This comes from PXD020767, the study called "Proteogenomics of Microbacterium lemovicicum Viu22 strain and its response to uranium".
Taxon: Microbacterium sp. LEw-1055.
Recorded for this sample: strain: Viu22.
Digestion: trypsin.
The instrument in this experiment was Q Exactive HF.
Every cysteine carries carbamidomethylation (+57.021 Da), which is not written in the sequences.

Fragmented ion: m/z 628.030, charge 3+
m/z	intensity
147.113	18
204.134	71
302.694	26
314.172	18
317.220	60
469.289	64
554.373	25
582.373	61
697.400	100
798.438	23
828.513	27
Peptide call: RALAGLDTQQALEVVLGK
ID confidence: 0.90
PTMs: none
Calculated monoisotopic mass: 1881.0684 Da
Matched intensity: 95%
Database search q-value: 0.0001
Observed mass: 1881.068 Da
Stretches of unproven order: R1-G5, A11-V15
Assigned peaks: 147.113 -> y1 | 204.134 -> y2 | 317.220 -> y3 | 828.513 -> y8 | 469.289 -> b5 | 582.373 -> b6 | 697.400 -> b7 | 798.438 -> b8 | 554.373 -> a6 | 314.172 -> internal-ALE